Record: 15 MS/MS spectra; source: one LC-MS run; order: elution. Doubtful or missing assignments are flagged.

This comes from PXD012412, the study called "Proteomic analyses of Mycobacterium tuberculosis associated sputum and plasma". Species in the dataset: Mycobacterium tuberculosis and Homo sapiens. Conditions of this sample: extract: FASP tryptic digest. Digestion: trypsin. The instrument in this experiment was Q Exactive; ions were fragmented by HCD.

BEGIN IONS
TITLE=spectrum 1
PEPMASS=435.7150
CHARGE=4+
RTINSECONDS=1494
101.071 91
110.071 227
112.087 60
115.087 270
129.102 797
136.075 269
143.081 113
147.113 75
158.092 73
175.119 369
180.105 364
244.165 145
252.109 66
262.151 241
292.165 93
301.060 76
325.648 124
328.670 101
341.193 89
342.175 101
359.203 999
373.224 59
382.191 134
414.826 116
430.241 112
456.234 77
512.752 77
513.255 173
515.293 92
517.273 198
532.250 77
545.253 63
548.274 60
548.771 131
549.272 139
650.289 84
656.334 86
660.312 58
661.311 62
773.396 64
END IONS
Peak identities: 101.071 [Imm-Q]; 112.087 [Imm-R-NH3]; 136.075 [Imm-Y]; 158.092 [y1-NH3]; 175.119 [y1]; 180.105 [y3²⁺]; 262.151 [y2]; 292.165 [b2]; 341.193 [y3-H2O]; 342.175 [y3-NH3]; 359.203 [y3]; 515.293 [y5]
Hits:
1) YKSDSDKQQGSGVPSR as its M+1 isotope, 90%
Theoretical neutral mass: 1737.8282 Da
Measured neutral mass: 1738.831 Da (M+1 peak)

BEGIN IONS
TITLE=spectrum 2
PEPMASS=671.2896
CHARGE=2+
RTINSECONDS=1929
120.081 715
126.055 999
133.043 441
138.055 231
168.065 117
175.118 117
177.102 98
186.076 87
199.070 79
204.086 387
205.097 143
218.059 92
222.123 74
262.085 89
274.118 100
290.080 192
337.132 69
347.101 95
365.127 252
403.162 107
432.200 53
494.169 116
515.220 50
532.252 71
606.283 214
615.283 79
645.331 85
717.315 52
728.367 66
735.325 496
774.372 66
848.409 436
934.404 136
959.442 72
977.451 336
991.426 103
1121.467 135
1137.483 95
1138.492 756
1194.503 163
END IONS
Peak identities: 120.081 [Imm-F]; 133.043 [Imm-C(cam)]; 175.118 [y1]; 177.102 [a2]; 205.097 [b2]; 218.059 [internal GC[+57.0215]]; 262.085 [internal C[+57.0215]E-CO]; 290.080 [internal C[+57.0215]E]; 337.132 [a3]; 347.101 [internal GC[+57.0215]E]; 365.127 [b3]; 403.162 [internal C[+57.0215]EI]; 494.169 [b4]; 606.283 [y3]; 717.315 [y4-H2O]; 735.325 [y4]; 848.409 [y5]; 959.442 [y6-H2O]; 977.451 [y6]; 1137.483 [y7]; 1194.503 [y8]
Hits:
1) FGC[+57.0215]EIENN[+203.0794]R, 45%
2) FGC[+57.0215]EIEN[+203.0794]NR, 40%
The fragments leave the site open.
Species: Homo sapiens
Measured neutral mass: 1340.565 Da

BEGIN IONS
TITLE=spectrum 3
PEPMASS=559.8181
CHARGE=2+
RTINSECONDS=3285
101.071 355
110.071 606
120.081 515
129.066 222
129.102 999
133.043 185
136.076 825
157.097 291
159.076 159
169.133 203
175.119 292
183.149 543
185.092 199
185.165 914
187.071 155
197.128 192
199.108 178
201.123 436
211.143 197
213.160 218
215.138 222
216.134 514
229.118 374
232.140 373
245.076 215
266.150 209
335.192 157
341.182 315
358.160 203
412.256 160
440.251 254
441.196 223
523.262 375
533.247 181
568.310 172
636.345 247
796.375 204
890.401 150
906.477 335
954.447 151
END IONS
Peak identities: no assignments
Hits: no peptide assigned
Measured neutral mass: 1117.622 Da

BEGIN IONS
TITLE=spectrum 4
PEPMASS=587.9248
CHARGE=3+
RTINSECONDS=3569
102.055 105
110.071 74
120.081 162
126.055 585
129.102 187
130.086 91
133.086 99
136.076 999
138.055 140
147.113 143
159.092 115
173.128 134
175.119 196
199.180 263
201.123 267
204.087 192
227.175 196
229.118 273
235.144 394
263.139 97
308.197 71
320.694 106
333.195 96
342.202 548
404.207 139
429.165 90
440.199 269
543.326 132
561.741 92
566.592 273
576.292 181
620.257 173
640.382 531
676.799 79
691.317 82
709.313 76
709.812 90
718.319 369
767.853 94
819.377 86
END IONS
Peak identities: 136.076 [Imm-Y]; 175.119 [y1]; 235.144 [a2]; 263.139 [b2]; 566.592 [prec-CH4SO³⁺]; 576.292 [y4]; 620.257 [y10²⁺]; 676.799 [y11²⁺]; 691.317 [y5]; 819.377 [y6]
Hits:
1) YVM[+15.9949]LPVADQDQC[+57.0215]IR plus a calcium ion in place of two protons (+37.947 Da), site not determined, 75%
Measured neutral mass: 1760.753 Da

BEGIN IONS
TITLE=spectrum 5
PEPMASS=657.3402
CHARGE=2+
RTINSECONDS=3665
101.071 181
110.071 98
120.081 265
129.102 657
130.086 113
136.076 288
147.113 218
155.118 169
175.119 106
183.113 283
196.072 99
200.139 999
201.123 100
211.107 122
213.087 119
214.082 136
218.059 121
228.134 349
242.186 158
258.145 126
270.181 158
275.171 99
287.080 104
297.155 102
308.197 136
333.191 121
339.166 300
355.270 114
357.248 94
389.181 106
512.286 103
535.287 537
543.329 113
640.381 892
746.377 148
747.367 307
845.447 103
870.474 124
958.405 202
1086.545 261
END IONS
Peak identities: 129.102 [y1-H2O]; 130.086 [y1-NH3]; 147.113 [y1]; 200.139 [a2]; 211.107 [b2-NH3]; 228.134 [b2]; 297.155 [b3-H2O]; 308.197 [internal PPL]; 333.191 [y2]; 543.329 [y4]; 640.381 [y5]; 870.474 [y7]; 1086.545 [y9]
Hits:
1) NLSETEPPLWK, 99%
Theoretical neutral mass: 1312.6663 Da
Species: Homo sapiens
Measured neutral mass: 1312.666 Da

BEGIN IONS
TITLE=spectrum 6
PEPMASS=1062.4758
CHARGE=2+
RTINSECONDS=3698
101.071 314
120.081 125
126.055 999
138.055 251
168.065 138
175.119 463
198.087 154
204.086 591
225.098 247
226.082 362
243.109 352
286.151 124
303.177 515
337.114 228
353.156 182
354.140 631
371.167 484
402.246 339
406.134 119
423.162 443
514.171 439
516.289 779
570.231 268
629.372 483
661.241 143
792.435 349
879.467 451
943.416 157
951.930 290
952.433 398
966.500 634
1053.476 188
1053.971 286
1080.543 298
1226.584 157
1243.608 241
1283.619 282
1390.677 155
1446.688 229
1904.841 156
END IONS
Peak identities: 101.071 [a1]; 120.081 [Imm-F]; 175.119 [y1]; 225.098 [b2-H2O]; 226.082 [b2-NH3]; 243.109 [b2]; 286.151 [y2-NH3]; 303.177 [y2]; 353.156 [b3-H2O]; 354.140 [b3-NH3]; 371.167 [b3]; 402.246 [y3]; 514.171 [b4-NH3]; 516.289 [y4]; 629.372 [y5]; 661.241 [b5-NH3]; 792.435 [y6]; 879.467 [y7]; 966.500 [y8]; 1053.476 [prec-H2O²⁺]; 1053.971 [prec-NH3²⁺]; 1283.619 [y9]; 1446.688 [y10]
Hits:
1) QNQC[+57.0215]FYN[+203.0794]SSYLNVQR, 85%
Theoretical neutral mass: 2122.9378 Da
Species: Homo sapiens
Measured neutral mass: 2122.937 Da

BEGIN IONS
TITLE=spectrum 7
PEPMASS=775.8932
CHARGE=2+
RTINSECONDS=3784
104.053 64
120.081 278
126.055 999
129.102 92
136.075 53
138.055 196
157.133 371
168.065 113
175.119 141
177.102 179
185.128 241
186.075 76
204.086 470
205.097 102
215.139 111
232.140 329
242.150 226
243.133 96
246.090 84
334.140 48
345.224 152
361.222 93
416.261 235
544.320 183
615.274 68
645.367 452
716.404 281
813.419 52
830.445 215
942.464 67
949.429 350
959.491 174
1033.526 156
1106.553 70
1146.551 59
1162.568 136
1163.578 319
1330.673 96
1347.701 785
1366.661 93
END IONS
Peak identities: no assignments
Hits: not identified
Measured neutral mass: 1549.772 Da

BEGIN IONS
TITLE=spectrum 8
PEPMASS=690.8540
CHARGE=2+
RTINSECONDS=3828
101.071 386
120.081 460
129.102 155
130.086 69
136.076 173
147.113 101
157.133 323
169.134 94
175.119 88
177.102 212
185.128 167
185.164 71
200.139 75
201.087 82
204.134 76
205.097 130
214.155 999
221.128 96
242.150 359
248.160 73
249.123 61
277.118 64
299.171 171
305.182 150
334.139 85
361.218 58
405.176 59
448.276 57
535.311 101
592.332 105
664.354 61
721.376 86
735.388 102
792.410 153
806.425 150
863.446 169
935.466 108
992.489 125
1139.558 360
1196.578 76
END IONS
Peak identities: 120.081 [Imm-F]; 129.102 [y1-H2O]; 130.086 [y1-NH3]; 147.113 [y1]; 157.133 [a2]; 177.102 [internal GF-CO]; 185.128 [b2]; 201.087 [internal EA]; 205.097 [internal GF]; 214.155 [a3]; 242.150 [b3]; 248.160 [y2]; 249.123 [internal FE-CO]; 277.118 [internal FE]; 334.139 [internal GFE]; 405.176 [internal GFEA]; 448.276 [y4]; 535.311 [y5]; 721.376 [y6]; 792.410 [y7]; 863.446 [y8]; 992.489 [y9]; 1139.558 [y10]; 1196.578 [y11]
Hits:
1) ALGFEAAE[+57.0215]SSLTK, 45%
2) ALGFE[+57.0215]AAESSLTK, 20%
3) [+57.0215]-ALGFEAAESSLTK, 5%
The fragments leave the site open.
Measured neutral mass: 1379.693 Da

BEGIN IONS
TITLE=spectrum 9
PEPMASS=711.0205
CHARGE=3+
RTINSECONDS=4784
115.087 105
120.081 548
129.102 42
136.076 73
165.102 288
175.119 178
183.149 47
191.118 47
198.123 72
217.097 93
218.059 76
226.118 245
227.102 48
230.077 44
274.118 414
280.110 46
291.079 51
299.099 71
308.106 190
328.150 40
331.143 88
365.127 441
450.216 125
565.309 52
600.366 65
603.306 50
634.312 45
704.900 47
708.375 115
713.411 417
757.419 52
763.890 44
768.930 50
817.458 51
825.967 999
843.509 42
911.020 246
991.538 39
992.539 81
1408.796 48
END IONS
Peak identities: 120.081 [Imm-F]; 136.076 [Imm-Y]; 175.119 [y1]; 565.309 [y4]; 603.306 [y9²⁺]; 708.375 [y11²⁺]; 763.890 [y12-H2O²⁺]
Hits:
1) SGTNNLEPLFENHINYLR, 60%
Measured neutral mass: 2130.040 Da

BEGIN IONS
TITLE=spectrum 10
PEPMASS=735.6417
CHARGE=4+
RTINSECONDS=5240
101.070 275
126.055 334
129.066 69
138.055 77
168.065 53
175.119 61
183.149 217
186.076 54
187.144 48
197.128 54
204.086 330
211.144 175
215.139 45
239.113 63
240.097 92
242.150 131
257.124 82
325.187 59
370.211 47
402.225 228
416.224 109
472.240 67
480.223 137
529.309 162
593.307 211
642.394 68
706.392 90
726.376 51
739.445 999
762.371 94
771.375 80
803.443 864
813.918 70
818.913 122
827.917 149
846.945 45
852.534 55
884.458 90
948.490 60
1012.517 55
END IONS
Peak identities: 101.070 [Imm-Q]; 175.119 [y1]; 183.149 [internal LP-CO]; 187.144 [a2]; 197.128 [b2-H2O]; 211.144 [internal LP]; 215.139 [b2]; 242.150 [internal LQ]; 257.124 [internal QQ]; 325.187 [b3-H2O]; 370.211 [internal LQQ]; 402.225 [y7²⁺]; 416.224 [y4-CH4SO]; 472.240 [b4]; 480.223 [y4]; 529.309 [y5-CH4SO]; 593.307 [y5]; 642.394 [y6-CH4SO]; 706.392 [y6]; 739.445 [y7-CH4SO]; 762.371 [b12-H2O²⁺]; 771.375 [b12²⁺]; 803.443 [y7]; 818.913 [b13-H2O²⁺]; 827.917 [b13²⁺]; 852.534 [y8-CH4SO]; 884.458 [b14²⁺]; 948.490 [b15²⁺]; 1012.517 [b16²⁺]
Hits:
1) LTQELKDHN[+203.0794]ATSILQQLPLLSAM[+15.9949]R, 65%
2) LTQELKDHNATS[+203.0794]ILQQLPLLSAM[+15.9949]R, 15%
3) LTQELKDHNAT[+203.0794]SILQQLPLLSAM[+15.9949]R, 10%
The fragments leave the site open.
Species: Homo sapiens
Measured neutral mass: 2938.538 Da

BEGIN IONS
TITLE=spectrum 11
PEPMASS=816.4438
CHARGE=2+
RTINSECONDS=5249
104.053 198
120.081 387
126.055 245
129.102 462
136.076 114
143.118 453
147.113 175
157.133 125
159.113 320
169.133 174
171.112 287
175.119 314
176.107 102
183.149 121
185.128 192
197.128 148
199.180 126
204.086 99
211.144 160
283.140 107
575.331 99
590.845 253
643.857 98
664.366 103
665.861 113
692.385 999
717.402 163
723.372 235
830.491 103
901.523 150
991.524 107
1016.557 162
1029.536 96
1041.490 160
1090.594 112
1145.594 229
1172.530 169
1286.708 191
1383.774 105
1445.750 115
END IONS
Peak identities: 120.081 [Imm-F]; 175.119 [y1]; 575.331 [y4]; 643.857 [y9²⁺]; 692.385 [y10²⁺]; 991.524 [y6]; 1090.594 [y7]; 1286.708 [y9]; 1383.774 [y10]
Hits:
1) FTPPVVN[+203.0794]VTWLR, 85%
Theoretical neutral mass: 1630.8719 Da
Species: Homo sapiens
Measured neutral mass: 1630.873 Da

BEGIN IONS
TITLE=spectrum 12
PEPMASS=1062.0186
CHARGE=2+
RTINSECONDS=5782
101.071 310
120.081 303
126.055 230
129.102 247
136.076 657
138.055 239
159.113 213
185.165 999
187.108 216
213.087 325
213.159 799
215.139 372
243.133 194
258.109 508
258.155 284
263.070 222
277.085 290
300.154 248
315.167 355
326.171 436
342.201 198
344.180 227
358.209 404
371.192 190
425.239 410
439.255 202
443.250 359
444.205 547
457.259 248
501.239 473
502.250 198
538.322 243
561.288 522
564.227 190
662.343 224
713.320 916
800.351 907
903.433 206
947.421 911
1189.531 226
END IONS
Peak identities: no assignments
Hits: not identified
Measured neutral mass: 2122.023 Da

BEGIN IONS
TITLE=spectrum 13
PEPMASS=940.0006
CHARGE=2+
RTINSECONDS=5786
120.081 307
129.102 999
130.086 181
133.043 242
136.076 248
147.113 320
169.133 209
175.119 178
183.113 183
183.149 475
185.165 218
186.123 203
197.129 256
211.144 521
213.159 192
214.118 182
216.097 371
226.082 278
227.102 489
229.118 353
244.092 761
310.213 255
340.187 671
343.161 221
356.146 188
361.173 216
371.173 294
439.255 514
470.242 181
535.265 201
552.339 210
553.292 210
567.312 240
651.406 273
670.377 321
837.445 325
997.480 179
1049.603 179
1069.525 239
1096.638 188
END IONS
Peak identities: 133.043 [Imm-C(cam)]; 185.165 [a2]; 213.159 [b2]; 229.118 [y2-H2O]; 310.213 [b3]; 340.187 [internal LPE]; 343.161 [y3-H2O]; 361.173 [y3]; 371.173 [internal C[+57.0215]PL]; 439.255 [b4]; 470.242 [internal VC[+57.0215]PL]; 552.339 [b5]; 567.312 [internal PELVQ]; 651.406 [b6]; 670.377 [y6]; 1049.603 [b10]
Hits:
1) VLPELVQGNVC[+57.0215]PLVNEV, 99%
Theoretical neutral mass: 1877.9921 Da
Species: Homo sapiens
Measured neutral mass: 1877.987 Da

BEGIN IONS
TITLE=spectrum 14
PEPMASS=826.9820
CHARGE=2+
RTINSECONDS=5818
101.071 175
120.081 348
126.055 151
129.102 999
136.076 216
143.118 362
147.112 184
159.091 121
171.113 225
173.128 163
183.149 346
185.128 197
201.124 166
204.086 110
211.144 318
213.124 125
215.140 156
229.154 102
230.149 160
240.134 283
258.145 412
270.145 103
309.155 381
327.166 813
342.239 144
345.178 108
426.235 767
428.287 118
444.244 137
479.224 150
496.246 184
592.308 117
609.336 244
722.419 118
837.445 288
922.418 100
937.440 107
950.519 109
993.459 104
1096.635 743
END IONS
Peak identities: 129.102 [a1]; 143.118 [internal GL-CO]; 147.112 [y1]; 171.113 [internal GL]; 183.149 [internal IP-CO]; 211.144 [internal IP]; 230.149 [a2]; 240.134 [b2-H2O]; 258.145 [b2]; 327.166 [b3-H2O]; 345.178 [b3]; 426.235 [b4-H2O]; 444.244 [b4]; 609.336 [internal PGLNNI]; 1096.635 [y10]
Hits:
1) [+57.0215]-VTSVIPGLNNIIDIK, 35%
Measured neutral mass: 1651.949 Da

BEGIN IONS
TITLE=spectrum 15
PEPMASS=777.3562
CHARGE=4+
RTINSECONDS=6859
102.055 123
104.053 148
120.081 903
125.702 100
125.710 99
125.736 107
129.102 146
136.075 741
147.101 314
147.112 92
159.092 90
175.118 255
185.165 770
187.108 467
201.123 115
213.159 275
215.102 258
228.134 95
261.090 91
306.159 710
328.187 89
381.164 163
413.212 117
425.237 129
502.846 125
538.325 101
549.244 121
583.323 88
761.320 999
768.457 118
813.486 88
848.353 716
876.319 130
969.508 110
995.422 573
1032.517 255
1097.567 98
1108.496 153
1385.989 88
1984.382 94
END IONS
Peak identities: 102.055 [Imm-E]; 104.053 [Imm-M]; 120.081 [Imm-F]; 136.075 [Imm-Y]; 175.118 [y1]; 185.165 [a2]; 213.159 [b2]; 261.090 [internal ME]; 306.159 [y2]; 381.164 [y6²⁺]; 425.237 [b4-H2O]; 538.325 [b5-H2O]; 549.244 [y4]; 761.320 [y6]; 848.353 [y7]; 995.422 [y8]; 1032.517 [b9]; 1108.496 [y9]
Hits:
1) VIETLLM[+15.9949]DTPSSYEAAMELFSPDQDMR as its M+1 isotope, 80%
2) VIETLLMDTPSSYEAAM[+15.9949]ELFSPDQDMR as its M+1 isotope, 10%
The fragments leave the site open.
Species: Homo sapiens
Measured neutral mass: 3105.396 Da (M+1 peak)